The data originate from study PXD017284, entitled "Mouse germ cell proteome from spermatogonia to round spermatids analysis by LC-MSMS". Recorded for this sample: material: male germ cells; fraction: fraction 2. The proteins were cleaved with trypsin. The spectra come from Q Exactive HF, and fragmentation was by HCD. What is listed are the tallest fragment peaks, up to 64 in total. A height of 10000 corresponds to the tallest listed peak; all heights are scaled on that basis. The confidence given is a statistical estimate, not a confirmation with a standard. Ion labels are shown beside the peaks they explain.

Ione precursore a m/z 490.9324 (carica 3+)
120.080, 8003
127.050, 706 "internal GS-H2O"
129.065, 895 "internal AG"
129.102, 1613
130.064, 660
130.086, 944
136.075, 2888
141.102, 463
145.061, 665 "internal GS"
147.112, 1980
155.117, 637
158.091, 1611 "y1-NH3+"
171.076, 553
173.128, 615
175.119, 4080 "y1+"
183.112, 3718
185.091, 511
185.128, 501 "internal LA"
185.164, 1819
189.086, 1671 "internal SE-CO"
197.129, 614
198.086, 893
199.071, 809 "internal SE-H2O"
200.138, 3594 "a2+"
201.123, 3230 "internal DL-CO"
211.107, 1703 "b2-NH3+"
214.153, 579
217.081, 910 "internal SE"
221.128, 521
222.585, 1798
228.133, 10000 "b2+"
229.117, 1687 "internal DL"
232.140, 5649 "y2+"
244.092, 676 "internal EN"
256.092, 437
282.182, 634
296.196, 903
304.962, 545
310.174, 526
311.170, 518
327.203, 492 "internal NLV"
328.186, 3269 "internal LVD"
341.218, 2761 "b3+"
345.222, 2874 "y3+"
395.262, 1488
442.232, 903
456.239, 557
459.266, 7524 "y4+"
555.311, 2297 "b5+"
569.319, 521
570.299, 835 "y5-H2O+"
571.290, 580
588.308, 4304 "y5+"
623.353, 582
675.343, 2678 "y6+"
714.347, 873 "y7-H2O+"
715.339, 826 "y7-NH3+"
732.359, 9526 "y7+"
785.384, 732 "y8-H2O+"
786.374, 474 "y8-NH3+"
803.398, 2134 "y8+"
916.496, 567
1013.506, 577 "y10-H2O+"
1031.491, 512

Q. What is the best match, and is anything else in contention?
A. LNLVDLAGSENIGR
ID confidence: near certain

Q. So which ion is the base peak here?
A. The peak at m/z 228.133 is the ion b2+, which here means the first 2 residues (LN), charge 1+.

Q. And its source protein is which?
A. Kinesin-like protein KIF11 (Kif11, Q6P9P6), residues 260 to 273.

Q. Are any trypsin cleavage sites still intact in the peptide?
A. Zero.

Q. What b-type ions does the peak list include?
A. b2, b3 and b5.